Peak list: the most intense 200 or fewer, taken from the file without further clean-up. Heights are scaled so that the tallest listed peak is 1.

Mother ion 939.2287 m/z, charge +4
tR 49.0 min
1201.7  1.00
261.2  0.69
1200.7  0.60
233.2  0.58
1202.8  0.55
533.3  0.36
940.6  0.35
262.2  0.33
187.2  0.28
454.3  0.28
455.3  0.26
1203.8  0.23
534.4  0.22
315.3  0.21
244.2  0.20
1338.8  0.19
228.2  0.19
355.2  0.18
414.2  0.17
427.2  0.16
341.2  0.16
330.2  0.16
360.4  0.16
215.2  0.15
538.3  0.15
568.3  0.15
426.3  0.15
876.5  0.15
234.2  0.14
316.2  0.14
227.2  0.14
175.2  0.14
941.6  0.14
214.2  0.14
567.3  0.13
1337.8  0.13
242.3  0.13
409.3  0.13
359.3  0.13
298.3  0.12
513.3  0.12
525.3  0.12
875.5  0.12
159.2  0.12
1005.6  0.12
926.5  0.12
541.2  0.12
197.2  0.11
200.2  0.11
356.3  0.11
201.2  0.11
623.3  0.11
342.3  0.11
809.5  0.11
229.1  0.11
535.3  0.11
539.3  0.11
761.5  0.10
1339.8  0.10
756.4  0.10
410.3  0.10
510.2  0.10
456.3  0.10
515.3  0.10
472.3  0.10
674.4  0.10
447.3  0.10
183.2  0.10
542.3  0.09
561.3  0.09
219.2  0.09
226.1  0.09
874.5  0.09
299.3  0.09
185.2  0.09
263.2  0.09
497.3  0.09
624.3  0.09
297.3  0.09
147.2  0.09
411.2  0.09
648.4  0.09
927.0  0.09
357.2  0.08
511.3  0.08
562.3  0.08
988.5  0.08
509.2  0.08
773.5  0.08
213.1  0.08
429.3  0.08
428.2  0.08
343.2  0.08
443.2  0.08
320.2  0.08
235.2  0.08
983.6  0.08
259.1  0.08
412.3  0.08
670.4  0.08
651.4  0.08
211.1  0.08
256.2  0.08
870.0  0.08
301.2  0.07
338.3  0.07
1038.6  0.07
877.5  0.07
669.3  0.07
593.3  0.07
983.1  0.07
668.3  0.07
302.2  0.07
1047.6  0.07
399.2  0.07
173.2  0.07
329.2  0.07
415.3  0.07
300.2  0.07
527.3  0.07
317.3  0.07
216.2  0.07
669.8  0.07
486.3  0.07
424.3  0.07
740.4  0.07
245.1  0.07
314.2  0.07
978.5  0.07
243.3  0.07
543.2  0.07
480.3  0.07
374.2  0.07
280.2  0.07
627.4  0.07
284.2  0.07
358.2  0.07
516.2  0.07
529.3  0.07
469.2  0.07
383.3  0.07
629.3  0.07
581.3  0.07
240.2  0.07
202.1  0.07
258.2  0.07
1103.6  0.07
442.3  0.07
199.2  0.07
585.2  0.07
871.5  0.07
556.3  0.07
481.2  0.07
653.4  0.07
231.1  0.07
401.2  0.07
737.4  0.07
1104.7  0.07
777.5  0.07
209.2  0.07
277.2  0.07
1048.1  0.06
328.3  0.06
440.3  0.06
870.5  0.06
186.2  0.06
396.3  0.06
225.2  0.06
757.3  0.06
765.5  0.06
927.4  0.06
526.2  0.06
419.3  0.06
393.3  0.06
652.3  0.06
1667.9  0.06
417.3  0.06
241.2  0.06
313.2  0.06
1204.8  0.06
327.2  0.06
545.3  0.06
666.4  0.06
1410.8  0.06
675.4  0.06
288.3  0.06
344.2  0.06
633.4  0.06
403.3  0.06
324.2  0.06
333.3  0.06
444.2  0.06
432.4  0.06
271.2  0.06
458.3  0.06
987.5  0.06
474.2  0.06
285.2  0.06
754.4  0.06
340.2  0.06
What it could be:
* IFVSSGTVTINENNSVQILAEEAHPVENLDSSAIR, very likely
Mass error: -0.0 ppm | Bond coverage: 14 of 34 | Protein match: ATP synthase F(1) complex subunit delta, mitochondrial (552682, A0A7M7LK79) | Observed mass: 3752.886 Da | Order not shown by the fragments: I1-F2, S5-I10, N11-A23, V26-E27
Explained peaks: 175.2 y1; 233.2 a2; 261.2 b2; 271.2 y2-NH3; 288.3 y2; 359.3 y3; 360.4 b3; 429.3 b4-H2O or y4-NH3; 447.3 b4; 533.3 y5; 648.4 y6; 674.4 b7-H2O; 761.5 y7; 773.5 b8-H2O; 874.5 b9-H2O; 875.5 y8; 1005.6 b10; 1103.6 y10; 1200.7 y11; 1337.8 y12

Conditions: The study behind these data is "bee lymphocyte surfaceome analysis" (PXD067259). Sample source (organism): Apis mellifera. Sample conditions: material: hemocytes; extract: cell-surface tryptic shaving peptides. The digestion used trypsin. Run on Orbitrap Exploris 240, fragmented with HCD. Fragments were measured at unit resolution, so match them within 0.5 m/z.